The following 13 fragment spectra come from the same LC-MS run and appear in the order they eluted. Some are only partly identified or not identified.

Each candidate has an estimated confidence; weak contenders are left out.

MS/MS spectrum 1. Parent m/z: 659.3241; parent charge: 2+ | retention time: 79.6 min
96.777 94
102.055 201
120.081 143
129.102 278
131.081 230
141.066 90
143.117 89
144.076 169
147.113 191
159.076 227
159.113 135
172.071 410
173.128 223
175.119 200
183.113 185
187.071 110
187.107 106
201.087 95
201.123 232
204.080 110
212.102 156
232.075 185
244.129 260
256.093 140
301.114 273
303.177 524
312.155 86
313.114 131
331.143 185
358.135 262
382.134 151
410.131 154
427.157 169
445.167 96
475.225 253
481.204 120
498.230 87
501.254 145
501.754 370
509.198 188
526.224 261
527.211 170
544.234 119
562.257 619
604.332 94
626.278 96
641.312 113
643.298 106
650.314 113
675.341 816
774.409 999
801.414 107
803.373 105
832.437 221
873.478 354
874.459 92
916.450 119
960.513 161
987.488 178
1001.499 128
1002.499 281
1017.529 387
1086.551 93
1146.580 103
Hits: {"(cam)-GGEGSVVLSGDQR": "moderate"}
Measured neutral mass: 1316.634 Da
Fragment matches: 102.055 immonium E, 144.076 a2, 159.076 GE-CO internal, 159.113 SV-CO internal, 172.071 b2, 173.128 LS-CO internal, 175.119 y1, 183.113 LS-H2O internal, 187.071 GE internal, 187.107 SV internal, 201.123 LS internal, 244.129 GSV internal, 301.114 b3, 303.177 y2, 358.135 b4, 427.157 b5-H2O, 445.167 b5, 475.225 y4, 526.224 b6-H2O, 544.234 b6, 562.257 y5, 643.298 b7, 650.314 parent-H2O 2+, 675.341 y6, 774.409 y7, 873.478 y8, 960.513 y9, 1017.529 y10, 1146.580 y11

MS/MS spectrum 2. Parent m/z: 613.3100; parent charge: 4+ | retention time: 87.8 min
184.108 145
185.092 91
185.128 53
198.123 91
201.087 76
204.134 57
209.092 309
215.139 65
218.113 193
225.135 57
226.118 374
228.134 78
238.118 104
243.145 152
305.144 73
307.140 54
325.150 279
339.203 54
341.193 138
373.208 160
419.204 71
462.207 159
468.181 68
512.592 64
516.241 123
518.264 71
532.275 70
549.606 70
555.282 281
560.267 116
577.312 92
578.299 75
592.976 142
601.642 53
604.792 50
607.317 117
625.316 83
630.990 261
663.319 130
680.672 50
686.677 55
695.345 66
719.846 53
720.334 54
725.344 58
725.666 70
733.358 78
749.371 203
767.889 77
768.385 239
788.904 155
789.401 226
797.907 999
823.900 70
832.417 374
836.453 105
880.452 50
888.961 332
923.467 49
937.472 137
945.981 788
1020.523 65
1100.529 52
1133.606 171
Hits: {"GSEH(cam)PHAAQKPQPLQLNPSASAQ": "very low", "GSE(cam)HPHAAQKPQPLQLNPSASAQ": "very low"}
The peaks do not settle the modification site.
Measured neutral mass: 2449.211 Da
Fragment matches (top candidate): 201.087 y2-NH3, 218.113 y2, 305.144 y3, 339.203 QPL internal, 468.181 b4, 512.592 b14 3+, 555.282 b15 3+, 560.267 y6, 592.976 b16 3+, 630.990 b17 3+, 663.319 b12 2+, 768.385 b14 2+, 823.900 b15-NH3 2+, 832.417 b15 2+, 880.452 b16-NH3 2+, 888.961 b16 2+, 937.472 b17-NH3 2+, 945.981 b17 2+, 1100.529 b10

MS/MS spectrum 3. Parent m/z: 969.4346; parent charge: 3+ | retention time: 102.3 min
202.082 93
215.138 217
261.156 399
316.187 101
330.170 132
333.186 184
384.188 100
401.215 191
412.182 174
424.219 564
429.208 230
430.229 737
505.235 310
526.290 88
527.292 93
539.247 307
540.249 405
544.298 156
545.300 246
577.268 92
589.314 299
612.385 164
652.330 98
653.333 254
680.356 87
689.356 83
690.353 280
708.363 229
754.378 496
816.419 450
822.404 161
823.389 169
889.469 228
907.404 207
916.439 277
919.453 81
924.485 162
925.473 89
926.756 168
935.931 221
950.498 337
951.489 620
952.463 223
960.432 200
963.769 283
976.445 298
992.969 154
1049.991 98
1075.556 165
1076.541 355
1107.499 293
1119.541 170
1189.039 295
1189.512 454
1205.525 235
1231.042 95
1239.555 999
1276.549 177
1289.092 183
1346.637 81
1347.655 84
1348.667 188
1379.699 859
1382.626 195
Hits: {"GASNVTYDDIH(cam)NTGKANDC(cam)PTIGDSAR": "very low", "GASNVTYDDIHNTGK(cam)ANDC(cam)PTIGDSAR": "very low"}
The peaks do not settle the modification site.
Measured neutral mass: 2905.282 Da
Fragment matches (top candidate): 333.186 y3, 401.215 a5, 412.182 b5-NH3, 429.208 b5, 505.235 y5, 816.419 y8, 926.756 y25 3+, 935.931 y17 2+, 963.769 parent-NH3 3+, 976.445 y9, 1049.991 y19 2+, 1107.499 y20 2+, 1189.039 y21 2+, 1205.525 y11, 1231.042 y22-NH3 2+, 1239.555 y22 2+, 1276.549 y12, 1289.092 y23 2+

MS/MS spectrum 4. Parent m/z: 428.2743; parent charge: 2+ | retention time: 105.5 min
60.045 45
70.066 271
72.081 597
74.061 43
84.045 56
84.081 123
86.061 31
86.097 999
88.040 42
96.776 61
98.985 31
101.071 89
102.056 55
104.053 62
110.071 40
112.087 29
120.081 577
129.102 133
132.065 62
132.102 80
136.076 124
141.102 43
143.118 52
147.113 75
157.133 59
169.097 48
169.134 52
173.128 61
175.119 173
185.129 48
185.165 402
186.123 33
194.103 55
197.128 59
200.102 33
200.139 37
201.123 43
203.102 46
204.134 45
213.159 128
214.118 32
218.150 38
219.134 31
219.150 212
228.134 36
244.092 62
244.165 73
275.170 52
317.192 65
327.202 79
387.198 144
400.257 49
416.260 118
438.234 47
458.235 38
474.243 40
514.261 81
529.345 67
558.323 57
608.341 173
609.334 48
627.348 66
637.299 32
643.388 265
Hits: {"LVNLVAAR": "high"}
Chemical formula: C38H70N12O10
Error: +0.3 ppm
Share of listed intensity explained: 44%
Bonds covered: 5 of 7
Measured neutral mass: 854.534 Da
Order not fixed by the main ion series: L1-V2
Fragment matches: 72.081 immonium V, 86.097 immonium L/I, 112.087 immonium R-NH3, 175.119 y1, 185.165 a2, 186.123 VN-CO internal, 200.139 NL-CO internal, 213.159 b2, 214.118 VN internal, 228.134 NL internal, 317.192 y3, 327.202 b3, 416.260 y4, 529.345 y5, 643.388 y6

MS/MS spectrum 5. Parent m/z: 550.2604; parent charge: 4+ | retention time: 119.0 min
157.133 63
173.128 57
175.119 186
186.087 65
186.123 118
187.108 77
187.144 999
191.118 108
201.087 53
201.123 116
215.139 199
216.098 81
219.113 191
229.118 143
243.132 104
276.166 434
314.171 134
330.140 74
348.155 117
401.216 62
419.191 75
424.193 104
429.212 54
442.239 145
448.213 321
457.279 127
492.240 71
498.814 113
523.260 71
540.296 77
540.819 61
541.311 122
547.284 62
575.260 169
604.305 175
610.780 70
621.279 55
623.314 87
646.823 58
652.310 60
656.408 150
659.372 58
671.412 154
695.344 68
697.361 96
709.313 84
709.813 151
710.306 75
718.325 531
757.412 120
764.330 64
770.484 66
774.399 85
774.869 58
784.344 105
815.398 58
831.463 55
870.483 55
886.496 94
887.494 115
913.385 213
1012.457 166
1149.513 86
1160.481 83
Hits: {"NKDDVKEVATGFEC(cam)GVGTDR as its M+1 isotope": "high"}
Chemical formula: C90H145N27O35S
Share of listed intensity explained: 11%
Bonds covered: 5 of 19
Measured neutral mass: 2197.012 Da (M+1 peak)
Order not fixed by the main ion series: N1-E13, G17-D19
Fragment matches: 175.119 y1, 216.098 y4-NH3 2+, 448.213 y4, 547.284 y5, 604.305 y6, 764.330 y7

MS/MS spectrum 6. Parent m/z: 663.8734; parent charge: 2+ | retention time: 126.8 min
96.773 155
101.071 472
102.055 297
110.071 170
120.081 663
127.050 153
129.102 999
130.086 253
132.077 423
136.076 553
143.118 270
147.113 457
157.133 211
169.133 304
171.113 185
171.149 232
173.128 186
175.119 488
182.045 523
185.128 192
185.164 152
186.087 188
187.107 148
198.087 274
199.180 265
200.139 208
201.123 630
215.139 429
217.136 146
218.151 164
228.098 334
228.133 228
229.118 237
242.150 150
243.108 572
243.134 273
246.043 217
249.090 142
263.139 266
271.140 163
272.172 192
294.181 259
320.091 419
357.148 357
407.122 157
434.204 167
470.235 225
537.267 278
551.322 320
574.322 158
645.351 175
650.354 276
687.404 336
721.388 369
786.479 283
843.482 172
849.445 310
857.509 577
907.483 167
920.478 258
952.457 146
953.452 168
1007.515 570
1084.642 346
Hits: {"(cam)-GQNLAVLQVEAK": "moderate"}
Measured neutral mass: 1325.732 Da
Fragment matches: 101.071 immonium Q, 102.055 immonium E, 129.102 y1-H2O, 130.086 y1-NH3, 147.113 y1, 200.139 y2-H2O, 201.123 y2-NH3, 218.151 y2, 243.108 b2, 357.148 b3, 470.235 b4, 574.322 y5, 687.404 y6, 786.479 y7, 857.509 y8, 1084.642 y10

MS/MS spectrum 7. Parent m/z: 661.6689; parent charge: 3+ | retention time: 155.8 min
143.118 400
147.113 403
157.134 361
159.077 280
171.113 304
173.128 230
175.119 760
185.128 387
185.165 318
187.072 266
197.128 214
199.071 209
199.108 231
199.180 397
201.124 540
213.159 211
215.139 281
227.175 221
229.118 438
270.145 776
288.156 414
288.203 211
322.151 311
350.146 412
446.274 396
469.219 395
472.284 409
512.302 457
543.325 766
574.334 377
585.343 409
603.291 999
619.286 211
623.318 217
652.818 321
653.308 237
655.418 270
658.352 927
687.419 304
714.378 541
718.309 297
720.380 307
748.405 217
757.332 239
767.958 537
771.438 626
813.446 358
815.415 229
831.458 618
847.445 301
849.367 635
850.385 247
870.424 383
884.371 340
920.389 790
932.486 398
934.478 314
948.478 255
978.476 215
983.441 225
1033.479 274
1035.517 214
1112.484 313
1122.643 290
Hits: {"MNHC(cam)VLEVEVIDAPTVR as its M+1 isotope": "very high"}
Chemical formula: C84H140N24O27S2
Share of listed intensity explained: 18%
Bonds covered: 8 of 16
Measured neutral mass: 1981.985 Da (M+1 peak)
Order not fixed by the main ion series: M1-E7, P14-V16
Fragment matches: 175.119 y1, 472.284 y4, 543.325 y5, 658.352 y6, 771.438 y7, 884.371 b7, 983.441 b8, 1112.484 b9

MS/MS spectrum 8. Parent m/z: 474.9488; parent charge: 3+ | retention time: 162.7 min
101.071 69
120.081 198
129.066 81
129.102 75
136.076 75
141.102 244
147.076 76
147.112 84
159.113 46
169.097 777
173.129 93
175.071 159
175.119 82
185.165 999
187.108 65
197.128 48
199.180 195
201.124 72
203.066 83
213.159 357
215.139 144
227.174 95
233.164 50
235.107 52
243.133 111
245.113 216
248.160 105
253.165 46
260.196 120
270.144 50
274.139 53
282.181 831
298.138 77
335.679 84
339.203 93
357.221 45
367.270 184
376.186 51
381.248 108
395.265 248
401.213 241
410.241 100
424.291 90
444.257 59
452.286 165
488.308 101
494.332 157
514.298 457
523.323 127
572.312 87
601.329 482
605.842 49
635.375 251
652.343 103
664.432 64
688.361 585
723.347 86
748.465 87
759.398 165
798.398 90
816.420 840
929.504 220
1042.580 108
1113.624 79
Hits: {"IVPALIGASSLRPE": "very high"}
Chemical formula: C64H111N17O19
Error: +0.2 ppm
Share of listed intensity explained: 75%
Bonds covered: 11 of 13
Measured neutral mass: 1421.825 Da
Order not fixed by the main ion series: I1-V2, P13-E14
Fragment matches: 101.071 GA-CO internal, 129.066 GA internal, 141.102 PA-CO internal, 147.076 SS-CO internal, 169.097 PA internal, 173.129 SL-CO internal, 175.071 SS internal, 185.165 a2, 197.128 VP internal, 199.180 LI-CO internal, 201.124 SL internal, 213.159 b2, 227.174 LI internal, 245.113 y2, 282.181 PAL internal, 335.679 y6-H2O 2+, 357.221 SLR internal, 381.248 b4, 395.265 PALI internal, 401.213 y3, 444.257 SSLR internal, 452.286 PALIG internal, 494.332 b5, 514.298 y4, 523.323 PALIGA internal, 601.329 y5, 605.842 y12 2+, 664.432 b7, 688.361 y6, 759.398 y7, 816.420 y8, 929.504 y9, 1042.580 y10, 1113.624 y11

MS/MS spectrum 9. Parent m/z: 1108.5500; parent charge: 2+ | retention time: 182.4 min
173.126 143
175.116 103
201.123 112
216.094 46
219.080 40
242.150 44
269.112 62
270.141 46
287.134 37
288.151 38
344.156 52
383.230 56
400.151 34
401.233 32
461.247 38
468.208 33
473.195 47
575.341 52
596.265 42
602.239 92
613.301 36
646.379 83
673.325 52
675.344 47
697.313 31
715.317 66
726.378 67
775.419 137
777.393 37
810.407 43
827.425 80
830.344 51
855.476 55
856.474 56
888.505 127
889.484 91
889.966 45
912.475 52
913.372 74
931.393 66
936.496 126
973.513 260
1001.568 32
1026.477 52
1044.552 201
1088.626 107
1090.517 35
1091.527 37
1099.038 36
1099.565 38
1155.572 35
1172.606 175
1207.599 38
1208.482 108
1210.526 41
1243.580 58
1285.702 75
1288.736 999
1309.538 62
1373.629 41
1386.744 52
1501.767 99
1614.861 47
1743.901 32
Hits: {"(cam)-SAGAEELDTLQAPVQMTLER": "moderate"}
Measured neutral mass: 2215.085 Da
Fragment matches: 175.116 y1, 216.094 b2, 287.134 y2-NH3, 344.156 b4, 473.195 b5, 602.239 b6, 697.313 b7-H2O, 715.317 b7, 777.393 y6, 830.344 b8, 913.372 b9-H2O, 931.393 b9, 973.513 y8, 1026.477 b10-H2O, 1044.552 y9, 1155.572 y10-NH3, 1172.606 y10, 1243.580 b12, 1285.702 y11, 1386.744 y12, 1501.767 y13, 1614.861 y14, 1743.901 y15

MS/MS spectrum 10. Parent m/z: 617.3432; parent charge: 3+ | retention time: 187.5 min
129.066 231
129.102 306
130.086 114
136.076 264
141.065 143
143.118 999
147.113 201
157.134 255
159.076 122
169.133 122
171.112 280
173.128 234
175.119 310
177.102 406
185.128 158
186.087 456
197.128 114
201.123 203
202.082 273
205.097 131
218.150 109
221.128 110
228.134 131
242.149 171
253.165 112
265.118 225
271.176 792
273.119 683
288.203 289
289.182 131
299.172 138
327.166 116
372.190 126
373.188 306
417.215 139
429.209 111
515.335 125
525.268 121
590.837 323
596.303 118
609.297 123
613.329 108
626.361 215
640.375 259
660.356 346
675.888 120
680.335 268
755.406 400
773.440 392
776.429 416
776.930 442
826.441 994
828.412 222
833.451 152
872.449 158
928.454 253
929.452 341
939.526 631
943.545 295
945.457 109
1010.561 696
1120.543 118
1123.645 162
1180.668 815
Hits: {"GAGISNAVGLAIAESHLAAK": "very high"}
Chemical formula: C80H136N24O26
Error: +1.1 ppm
Share of listed intensity explained: 52%
Bonds covered: 14 of 19
Measured neutral mass: 1849.008 Da
Order not fixed by the main ion series: G1-A2, S5-N6, S15-A18
Fragment matches: 129.066 b2, 129.102 y1-H2O, 130.086 y1-NH3, 147.113 y1, 186.087 b3, 201.123 y2-NH3, 218.150 y2, 228.134 AVG internal, 242.149 AGI internal, 271.176 y3-H2O, 273.119 SNA internal, 299.172 b4, 372.190 GISN internal, 590.837 y12 2+, 626.361 y6, 640.375 y13 2+, 675.888 y14 2+, 755.406 y7, 776.429 y16 2+, 776.930 y16 2+ 13C, 826.441 y8, 939.526 y9, 1010.561 y10, 1123.645 y11, 1180.668 y12

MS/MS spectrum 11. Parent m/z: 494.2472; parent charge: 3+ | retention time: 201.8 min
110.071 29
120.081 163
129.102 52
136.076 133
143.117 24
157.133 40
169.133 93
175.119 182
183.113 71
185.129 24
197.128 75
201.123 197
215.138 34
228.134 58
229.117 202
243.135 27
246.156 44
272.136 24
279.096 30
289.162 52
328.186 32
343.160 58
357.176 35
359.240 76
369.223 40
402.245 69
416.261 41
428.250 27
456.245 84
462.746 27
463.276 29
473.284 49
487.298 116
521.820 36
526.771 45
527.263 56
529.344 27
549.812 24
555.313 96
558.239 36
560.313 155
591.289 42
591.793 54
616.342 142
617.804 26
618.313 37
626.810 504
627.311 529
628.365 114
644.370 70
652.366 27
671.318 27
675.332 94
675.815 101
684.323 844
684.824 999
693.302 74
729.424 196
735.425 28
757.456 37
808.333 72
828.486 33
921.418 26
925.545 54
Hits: {"IDAEELLDSAINR with a sodium ion in place of a proton (+21.982 Da); the site is not settled": "high"}
Measured neutral mass: 1479.720 Da
Fragment matches: 175.119 y1, 201.123 a2, 229.117 b2, 272.136 y2-NH3, 289.162 y2, 402.245 y3, 473.284 y4, 526.771 y9 2+, 560.313 y5, 591.289 y10 2+, 591.793 y10 2+ 13C, 617.804 y11-H2O 2+, 626.810 y11 2+, 627.311 y11 2+ 13C, 675.332 y6, 675.815 y12-NH3 2+, 684.323 y12 2+, 684.824 y12 2+ 13C, 693.302 b6, 921.418 b8

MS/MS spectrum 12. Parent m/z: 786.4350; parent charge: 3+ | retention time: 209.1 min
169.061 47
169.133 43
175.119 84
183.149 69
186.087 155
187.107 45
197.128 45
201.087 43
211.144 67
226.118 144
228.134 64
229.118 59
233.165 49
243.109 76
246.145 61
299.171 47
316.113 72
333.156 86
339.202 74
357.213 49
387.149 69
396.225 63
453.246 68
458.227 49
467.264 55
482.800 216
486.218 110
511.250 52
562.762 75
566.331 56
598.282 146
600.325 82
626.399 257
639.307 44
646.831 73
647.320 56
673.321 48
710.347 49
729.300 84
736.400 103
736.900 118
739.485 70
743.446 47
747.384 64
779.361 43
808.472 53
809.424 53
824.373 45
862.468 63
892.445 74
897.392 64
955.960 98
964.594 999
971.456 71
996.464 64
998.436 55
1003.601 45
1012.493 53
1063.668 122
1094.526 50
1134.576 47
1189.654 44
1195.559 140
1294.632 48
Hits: {"AEDAVNEPAVQAVVPQIPQLLR": "very high"}
Chemical formula: C104H173N29O33
Error: +3.4 ppm
Share of listed intensity explained: 57%
Bonds covered: 13 of 21
Measured neutral mass: 2356.283 Da
Order not fixed by the main ion series: A1-E2, N6-E7, P8-A9, Q11-A12, P15-Q16, P18-L21
Fragment matches: 169.133 VP-CO internal, 175.119 y1, 183.149 IP-CO internal, 197.128 VP internal, 201.087 b2, 211.144 IP internal, 226.118 PQ internal, 228.134 VQ internal, 299.171 AVQ internal, 316.113 b3, 339.202 PQI internal, 387.149 b4, 396.225 PAVQ internal, 458.227 a5, 467.264 QIPQ internal, 482.800 y8 2+, 486.218 b5, 566.331 PAVQAV internal, 626.399 y5, 729.300 b7, 739.485 y6, 897.392 b9, 964.594 y8, 996.464 b10, 1063.668 y9, 1195.559 b12, 1294.632 b13

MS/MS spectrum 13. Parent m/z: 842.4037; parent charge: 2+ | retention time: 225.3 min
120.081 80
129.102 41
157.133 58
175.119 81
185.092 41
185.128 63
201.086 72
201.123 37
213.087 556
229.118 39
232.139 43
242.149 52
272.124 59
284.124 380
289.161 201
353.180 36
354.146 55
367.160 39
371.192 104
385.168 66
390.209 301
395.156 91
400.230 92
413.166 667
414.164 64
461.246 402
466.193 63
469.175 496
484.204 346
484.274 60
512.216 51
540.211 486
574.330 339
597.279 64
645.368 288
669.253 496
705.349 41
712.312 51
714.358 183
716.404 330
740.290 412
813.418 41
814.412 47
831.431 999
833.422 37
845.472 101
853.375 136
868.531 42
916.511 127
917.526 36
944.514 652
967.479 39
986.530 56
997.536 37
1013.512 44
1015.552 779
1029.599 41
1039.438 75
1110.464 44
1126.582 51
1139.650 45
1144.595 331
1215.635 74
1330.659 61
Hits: {"C(pyrocam)LPDAEAIDAALATGGR": "moderate"}
Measured neutral mass: 1682.793 Da
Fragment matches: 157.133 AI-CO internal, 175.119 y1, 185.092 PD-CO internal, 185.128 AI internal, 201.086 AE internal, 201.123 ID-CO internal, 213.087 PD internal, 229.118 ID internal, 232.139 y2, 272.124 AEA internal, 284.124 PDA internal, 289.161 y3, 354.146 b3, 371.192 AIDA internal, 390.209 y4, 413.166 PDAE internal, 461.246 y5, 469.175 b4, 484.204 PDAEA internal, 512.216 a5, 540.211 b5, 574.330 y6, 645.368 y7, 669.253 b6, 705.349 y15-H2O 2+, 714.358 y15 2+, 716.404 y8, 740.290 b7, 813.418 y9-H2O, 831.431 y9, 853.375 b8, 944.514 y10, 997.536 y11-H2O, 1015.552 y11, 1039.438 b10, 1126.582 y12-H2O, 1144.595 y12, 1215.635 y13, 1330.659 y14

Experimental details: The sample: organism: Synechococcus; treatment: cyanophage infection. Enzyme used for proteolysis: trypsin. Which instrument and fragmentation? Q Exactive and HCD.